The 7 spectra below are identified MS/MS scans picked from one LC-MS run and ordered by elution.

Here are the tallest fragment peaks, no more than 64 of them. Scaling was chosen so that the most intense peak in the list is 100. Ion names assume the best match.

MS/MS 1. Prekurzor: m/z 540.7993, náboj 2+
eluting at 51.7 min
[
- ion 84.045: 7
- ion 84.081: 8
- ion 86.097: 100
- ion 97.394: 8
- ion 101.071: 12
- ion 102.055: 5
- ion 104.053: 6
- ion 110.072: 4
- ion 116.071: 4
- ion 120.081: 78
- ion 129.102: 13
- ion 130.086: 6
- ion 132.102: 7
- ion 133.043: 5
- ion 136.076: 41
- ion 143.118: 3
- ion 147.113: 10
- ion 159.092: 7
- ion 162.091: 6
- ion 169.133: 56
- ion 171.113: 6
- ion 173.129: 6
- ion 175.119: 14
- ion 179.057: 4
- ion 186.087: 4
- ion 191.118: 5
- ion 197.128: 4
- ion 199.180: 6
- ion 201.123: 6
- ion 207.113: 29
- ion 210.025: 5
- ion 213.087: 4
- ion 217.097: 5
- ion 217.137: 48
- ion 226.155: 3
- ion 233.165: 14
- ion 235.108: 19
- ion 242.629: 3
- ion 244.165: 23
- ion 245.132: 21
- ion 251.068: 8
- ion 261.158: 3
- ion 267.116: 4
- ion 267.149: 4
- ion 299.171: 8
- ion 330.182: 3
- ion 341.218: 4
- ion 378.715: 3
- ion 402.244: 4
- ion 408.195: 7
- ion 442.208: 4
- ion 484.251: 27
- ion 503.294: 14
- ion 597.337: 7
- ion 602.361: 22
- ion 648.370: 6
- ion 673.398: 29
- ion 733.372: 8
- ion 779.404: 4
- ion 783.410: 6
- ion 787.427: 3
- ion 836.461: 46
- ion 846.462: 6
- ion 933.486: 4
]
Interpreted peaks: 175.119: y1 +R; 402.244: y3 +NI; 503.294: y4 +T; 602.361: y5 +V; 673.398: y6 +A; 836.461: y7 +Y; 484.251: y8^2 +M; 245.132: b2 +LM; 408.195: b3 +Y; 217.137: a2; 143.118: internal-AV-CO; 171.113: internal-AV; 173.129: internal-VT-CO; 201.123: internal-VT; 207.113: internal-YA-CO; 235.108: internal-YA; 86.097: L/I immonium; 104.053: M immonium; 136.076: Y immonium
Candidate sequences:
#1 LMYAVTNIR 99%
Bond coverage: 7 of 8
From protein: Aminopeptidase (PLOB_00050145, A0ABN8Q1J9)
Protein positions: 874-882

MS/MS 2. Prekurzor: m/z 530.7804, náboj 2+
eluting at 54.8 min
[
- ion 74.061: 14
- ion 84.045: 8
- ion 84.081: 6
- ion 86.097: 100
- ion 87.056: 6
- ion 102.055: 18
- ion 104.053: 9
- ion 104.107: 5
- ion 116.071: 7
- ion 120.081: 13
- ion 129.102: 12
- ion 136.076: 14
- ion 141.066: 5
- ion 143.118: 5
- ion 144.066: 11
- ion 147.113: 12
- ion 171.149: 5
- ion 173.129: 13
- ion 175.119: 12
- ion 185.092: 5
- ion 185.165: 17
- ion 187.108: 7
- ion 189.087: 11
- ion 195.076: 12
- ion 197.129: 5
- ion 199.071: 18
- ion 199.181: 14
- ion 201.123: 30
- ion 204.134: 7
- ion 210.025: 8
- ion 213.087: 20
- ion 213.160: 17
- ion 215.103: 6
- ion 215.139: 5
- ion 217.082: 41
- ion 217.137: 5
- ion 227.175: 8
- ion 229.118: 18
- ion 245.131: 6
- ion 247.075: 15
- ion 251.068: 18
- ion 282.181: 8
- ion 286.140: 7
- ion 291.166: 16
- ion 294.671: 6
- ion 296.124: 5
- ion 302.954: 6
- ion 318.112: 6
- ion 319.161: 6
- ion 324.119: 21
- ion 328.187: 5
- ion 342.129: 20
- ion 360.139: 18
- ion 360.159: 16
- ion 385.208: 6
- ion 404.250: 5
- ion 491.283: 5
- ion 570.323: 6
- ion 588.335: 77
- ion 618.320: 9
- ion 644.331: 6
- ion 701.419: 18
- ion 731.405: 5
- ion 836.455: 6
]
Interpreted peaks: 147.113: y1 +K; 204.134: y2 +G; 291.166: y3 +S; 404.250: y4 +L; 491.283: y5 +S; 588.335: y6 +P; 294.671: y6^2; 701.419: y7 +L; 144.066: b1 +[Acetyl]-T; 360.139: b3 +SE; 129.102: y1-H2O; 187.108: y2-NH3; 570.323: y6-H2O; 213.087: b2-H2O; 342.129: b3-H2O; 116.071: a1; 385.208: internal-PSLS; 74.061: T immonium; 84.045: E-H2O immonium; 84.081: K-NH3 immonium; 86.097: L/I immonium; 102.055: E immonium
Candidate sequences:
#1 [Acetyl]-TSELPSLSGK 99%
Bond coverage: 8 of 9
From protein: Dehydrogenase/reductase SDR family member 1 (PLOB_00008933, A0ABN8QPI8)
Protein positions: 2-11

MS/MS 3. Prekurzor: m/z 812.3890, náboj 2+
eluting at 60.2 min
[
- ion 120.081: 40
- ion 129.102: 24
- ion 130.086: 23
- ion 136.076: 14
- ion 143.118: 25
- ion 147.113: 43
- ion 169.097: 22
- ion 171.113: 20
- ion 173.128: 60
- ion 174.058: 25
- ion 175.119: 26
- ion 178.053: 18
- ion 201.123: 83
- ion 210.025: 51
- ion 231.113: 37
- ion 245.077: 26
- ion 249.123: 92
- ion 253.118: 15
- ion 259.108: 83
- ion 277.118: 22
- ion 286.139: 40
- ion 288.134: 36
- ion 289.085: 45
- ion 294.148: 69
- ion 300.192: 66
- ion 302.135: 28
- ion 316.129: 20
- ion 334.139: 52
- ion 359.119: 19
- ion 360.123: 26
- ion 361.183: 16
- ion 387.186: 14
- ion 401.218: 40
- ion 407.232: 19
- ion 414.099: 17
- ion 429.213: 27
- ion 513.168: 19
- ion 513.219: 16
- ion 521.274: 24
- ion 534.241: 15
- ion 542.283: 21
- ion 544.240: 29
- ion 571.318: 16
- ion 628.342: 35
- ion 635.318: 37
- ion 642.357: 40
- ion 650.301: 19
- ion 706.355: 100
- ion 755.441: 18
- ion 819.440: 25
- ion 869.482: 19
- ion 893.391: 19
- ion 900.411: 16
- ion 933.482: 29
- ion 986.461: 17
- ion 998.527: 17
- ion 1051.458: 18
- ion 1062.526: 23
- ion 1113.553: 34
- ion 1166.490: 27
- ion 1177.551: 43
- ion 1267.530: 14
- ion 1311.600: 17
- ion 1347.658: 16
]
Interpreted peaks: 147.113: y1 +K; 294.148: y2 +M[Oxidation]; 407.232: y3 +I; 521.274: y4 +N; 635.318: y5 +N; 706.355: y6 +A; 819.440: y7 +I; 933.482: y8 +N; 1062.526: y9 +E; 1177.551: y10 +D; 1347.658: y12 +GL; 277.118: b2 +EF; 334.139: b3 +G; 129.102: y1-H2O; 130.086: y1-NH3; 571.318: y5-CH4SO; 642.357: y6-CH4SO; 755.441: y7-CH4SO; 869.482: y8-CH4SO; 998.527: y9-CH4SO; 1113.553: y10-CH4SO; 259.108: b2-H2O; 316.129: b3-H2O; 429.213: b4-H2O; 544.240: b5-H2O; 900.411: b8-H2O; 249.123: a2; 143.118: internal-GL-CO; 171.113: internal-GL; 245.077: internal-DE; 286.139: internal-GLD; 359.119: internal-DEN; 120.081: F immonium
Candidate sequences:
#1 EFGLDENIANNIM[Oxidation]K 99%
Bond coverage: 12 of 13
From protein: fumarate hydratase (PLOB_00008782, A0ABN8QRP1)
Protein positions: 97-110

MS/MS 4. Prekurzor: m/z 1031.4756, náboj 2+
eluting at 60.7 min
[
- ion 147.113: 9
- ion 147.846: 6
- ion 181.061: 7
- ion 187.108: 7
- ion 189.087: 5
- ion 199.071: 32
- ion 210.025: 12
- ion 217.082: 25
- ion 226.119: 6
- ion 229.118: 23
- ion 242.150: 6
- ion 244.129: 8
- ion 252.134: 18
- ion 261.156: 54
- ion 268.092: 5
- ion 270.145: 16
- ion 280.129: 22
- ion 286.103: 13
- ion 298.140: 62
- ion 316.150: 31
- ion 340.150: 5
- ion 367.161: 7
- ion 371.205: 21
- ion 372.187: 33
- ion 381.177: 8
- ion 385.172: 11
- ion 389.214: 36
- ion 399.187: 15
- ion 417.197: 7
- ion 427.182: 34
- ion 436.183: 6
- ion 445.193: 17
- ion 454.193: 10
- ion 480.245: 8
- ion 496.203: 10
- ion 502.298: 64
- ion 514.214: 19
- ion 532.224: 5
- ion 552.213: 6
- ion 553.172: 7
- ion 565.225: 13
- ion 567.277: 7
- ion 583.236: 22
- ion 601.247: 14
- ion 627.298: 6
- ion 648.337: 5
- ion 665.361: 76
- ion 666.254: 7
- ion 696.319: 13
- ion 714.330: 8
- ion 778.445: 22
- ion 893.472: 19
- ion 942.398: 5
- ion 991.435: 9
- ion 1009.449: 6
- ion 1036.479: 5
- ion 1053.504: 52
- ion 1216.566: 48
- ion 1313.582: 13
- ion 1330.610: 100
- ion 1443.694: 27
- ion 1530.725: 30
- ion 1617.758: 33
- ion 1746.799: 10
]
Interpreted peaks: 147.113: y1 +K; 261.156: y2 +N; 389.214: y3 +Q; 502.298: y4 +L; 665.361: y5 +Y; 778.445: y6 +I; 893.472: y7 +D; 1053.504: y8 +C[Carbamidomethyl]; 1216.566: y9 +Y; 1330.610: y10 +N; 1443.694: y11 +I; 1530.725: y12 +S; 1617.758: y13 +S; 1746.799: y14 +E; 217.082: b2 +ES; 316.150: b3 +V; 445.193: b4 +E; 532.224: b5 +S; 1009.449: b9; 244.129: y2-NH3; 371.205: y3-H2O; 372.187: y3-NH3; 648.337: y5-NH3; 1036.479: y8-NH3; 1313.582: y10-NH3; 199.071: b2-H2O; 298.140: b3-H2O; 427.182: b4-H2O; 514.214: b5-H2O; 601.247: b6-H2O; 714.330: b7-H2O; 991.435: b9-H2O; 189.087: a2; 417.197: a4; 187.108: internal-SV; 229.118: internal-VE; 242.150: internal-LQ; 552.213: internal-YC[Carbamidomethyl]DI; 553.172: internal-NYC[Carbamidomethyl]D
Candidate sequences:
#1 ESVESSINYC[Carbamidomethyl]DIYLQNK 99%
Bond coverage: 15 of 16
From protein: Uncharacterized protein (PLOB_00033633, A0ABN8P0M1)
Protein positions: 963-979

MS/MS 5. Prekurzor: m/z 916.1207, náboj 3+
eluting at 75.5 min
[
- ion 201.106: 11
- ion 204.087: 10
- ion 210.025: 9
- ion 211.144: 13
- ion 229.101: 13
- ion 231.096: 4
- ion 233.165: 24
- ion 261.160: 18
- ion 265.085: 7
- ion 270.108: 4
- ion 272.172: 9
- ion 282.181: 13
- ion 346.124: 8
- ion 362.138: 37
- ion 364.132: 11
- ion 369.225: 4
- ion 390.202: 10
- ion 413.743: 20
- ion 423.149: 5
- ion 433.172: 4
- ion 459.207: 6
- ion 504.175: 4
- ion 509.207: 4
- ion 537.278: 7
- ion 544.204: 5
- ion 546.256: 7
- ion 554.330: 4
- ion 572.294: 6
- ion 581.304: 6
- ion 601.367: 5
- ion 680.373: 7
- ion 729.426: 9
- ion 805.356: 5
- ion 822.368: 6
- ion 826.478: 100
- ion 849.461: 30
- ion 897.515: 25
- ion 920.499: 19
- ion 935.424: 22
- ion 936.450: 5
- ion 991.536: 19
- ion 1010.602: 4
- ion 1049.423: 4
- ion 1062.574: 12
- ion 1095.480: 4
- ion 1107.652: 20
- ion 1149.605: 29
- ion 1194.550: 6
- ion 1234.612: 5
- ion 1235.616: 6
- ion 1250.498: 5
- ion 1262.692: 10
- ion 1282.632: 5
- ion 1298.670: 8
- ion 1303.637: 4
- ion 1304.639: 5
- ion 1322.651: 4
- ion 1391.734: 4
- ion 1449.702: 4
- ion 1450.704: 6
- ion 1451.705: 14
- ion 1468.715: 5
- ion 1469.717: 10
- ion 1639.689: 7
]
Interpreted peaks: 601.367: y6; 729.426: y8 +GA; 826.478: y9 +P; 413.743: y9^2; 897.515: y10 +A; 1010.602: y11 +L; 1107.652: y12 +P; 554.330: y12^2; 261.160: b2 +FI; 390.202: b3 +E; 822.368: b7; 1095.480: b9 +IC[Carbamidomethyl]; 1194.550: b10 +V; 1639.689: b14; 233.165: a2; 270.108: internal-PGD; 282.181: internal-PLA; 433.172: internal-PGDY; 504.175: internal-C[Carbamidomethyl]VED; 546.256: internal-PGDYI
Candidate sequences:
#1 FIEPGDYIC[Carbamidomethyl]VEDSNPLAPGAGQGLVK 90%
Bond coverage: 11 of 25

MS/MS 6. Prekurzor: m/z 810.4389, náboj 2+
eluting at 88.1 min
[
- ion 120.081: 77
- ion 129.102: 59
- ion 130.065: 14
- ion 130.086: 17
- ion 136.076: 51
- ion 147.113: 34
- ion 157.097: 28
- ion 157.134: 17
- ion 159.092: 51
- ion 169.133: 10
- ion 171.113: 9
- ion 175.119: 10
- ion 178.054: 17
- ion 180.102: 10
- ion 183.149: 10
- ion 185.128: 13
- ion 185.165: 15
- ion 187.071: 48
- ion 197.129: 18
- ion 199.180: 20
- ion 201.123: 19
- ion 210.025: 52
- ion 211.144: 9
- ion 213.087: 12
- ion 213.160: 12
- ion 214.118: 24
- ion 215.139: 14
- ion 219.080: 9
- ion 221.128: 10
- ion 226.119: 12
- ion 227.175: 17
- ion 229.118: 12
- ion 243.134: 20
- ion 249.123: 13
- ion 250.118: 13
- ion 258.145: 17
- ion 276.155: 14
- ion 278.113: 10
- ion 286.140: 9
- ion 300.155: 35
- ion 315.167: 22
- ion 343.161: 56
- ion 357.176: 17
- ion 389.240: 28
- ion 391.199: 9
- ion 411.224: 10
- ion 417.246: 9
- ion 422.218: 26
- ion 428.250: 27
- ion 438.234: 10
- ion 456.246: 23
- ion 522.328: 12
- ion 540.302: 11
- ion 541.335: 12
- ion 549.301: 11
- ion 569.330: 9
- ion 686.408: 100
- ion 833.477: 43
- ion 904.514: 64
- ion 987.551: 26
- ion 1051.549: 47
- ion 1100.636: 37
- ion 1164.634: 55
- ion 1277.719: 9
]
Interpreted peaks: 147.113: y1 +K; 276.155: y2 +E; 389.240: y3 +L; 686.408: y6 +PSI; 833.477: y7 +F; 417.246: y7^2; 904.514: y8 +A; 1051.549: y9 +M[Oxidation]; 1164.634: y10 +L; 1277.719: y11 +I; 157.097: b2 +GV; 214.118: b3 +G; 343.161: b4 +E; 456.246: b5 +I; 569.330: b6 +L; 130.086: y1-NH3; 258.145: y2-H2O; 987.551: y9-CH4SO; 1100.636: y10-CH4SO; 438.234: b5-H2O; 129.102: a2; 315.167: a4; 428.250: a5; 541.335: a6; 187.071: internal-GE; 199.180: internal-IL-CO; 201.123: internal-SI; 215.139: internal-EI-CO; 219.080: internal-M[Oxidation]A; 227.175: internal-IL; 243.134: internal-EI; 286.140: internal-VGE; 300.155: internal-GEI; 540.302: internal-PSILE; 120.081: F immonium
Candidate sequences:
#1 GVGEILM[Oxidation]AFPSILEK 99%
Bond coverage: 11 of 14
From protein: Glycosyl transferase family 1 domain-containing protein (PLOB_00045706, A0ABN8N6B5)
Protein positions: 314-328

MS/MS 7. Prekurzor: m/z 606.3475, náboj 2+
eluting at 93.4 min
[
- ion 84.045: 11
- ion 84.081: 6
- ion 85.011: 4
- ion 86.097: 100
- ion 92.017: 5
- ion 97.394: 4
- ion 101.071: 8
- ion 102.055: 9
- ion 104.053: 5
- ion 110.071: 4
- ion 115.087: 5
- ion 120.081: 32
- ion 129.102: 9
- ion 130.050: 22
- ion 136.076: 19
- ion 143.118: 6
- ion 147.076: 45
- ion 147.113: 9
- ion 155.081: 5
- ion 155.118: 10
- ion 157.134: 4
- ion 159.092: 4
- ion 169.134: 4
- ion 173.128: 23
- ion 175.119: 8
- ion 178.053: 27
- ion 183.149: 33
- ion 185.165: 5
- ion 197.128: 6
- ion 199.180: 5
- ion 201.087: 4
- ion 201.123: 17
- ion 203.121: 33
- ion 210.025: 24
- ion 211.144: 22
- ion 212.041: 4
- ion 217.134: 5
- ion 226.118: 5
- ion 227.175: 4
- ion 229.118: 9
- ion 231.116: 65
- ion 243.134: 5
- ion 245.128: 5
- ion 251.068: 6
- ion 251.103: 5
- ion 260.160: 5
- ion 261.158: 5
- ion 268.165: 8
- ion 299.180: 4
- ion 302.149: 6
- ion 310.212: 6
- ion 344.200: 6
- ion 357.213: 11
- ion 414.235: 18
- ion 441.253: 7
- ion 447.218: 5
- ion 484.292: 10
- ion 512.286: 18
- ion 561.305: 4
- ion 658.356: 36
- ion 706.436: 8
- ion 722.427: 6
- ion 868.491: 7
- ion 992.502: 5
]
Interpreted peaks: 147.076: y1 +Q; 260.160: y2 +L; 357.213: y3 +P; 414.235: y4 +G; 561.305: y5 +F; 658.356: y6 +P; 868.491: y8 +PL; 231.116: b2 +VM; 344.200: b3 +I; 441.253: b4 +P; 130.050: y1-NH3; 243.134: y2-NH3; 203.121: a2; 155.081: internal-GP; 183.149: internal-IP-CO; 211.144: internal-IP; 217.134: internal-PF-CO; 245.128: internal-PF; 268.165: internal-GPL; 302.149: internal-PFG; 512.286: internal-PLPFG; 84.045: Q-NH3 immonium; 86.097: L/I immonium; 101.071: Q immonium; 104.053: M immonium; 120.081: F immonium
Candidate sequences:
#1 VMIPLPFGPLQ 99%
Bond coverage: 9 of 10
From protein: NIPSNAP domain-containing protein (PLOB_00017642, A0ABN8NH53)
Protein positions: 273-283

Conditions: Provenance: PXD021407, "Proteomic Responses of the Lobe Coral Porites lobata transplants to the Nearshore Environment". The sample comes from Porites lobata. Recorded for this sample: material: coral fragment; extract: host S9 post-mitochondrial protein fraction, tryptic digest. The peptides result from digestion with trypsin. Instrument used: Q Exactive. Fragmentation used: HCD.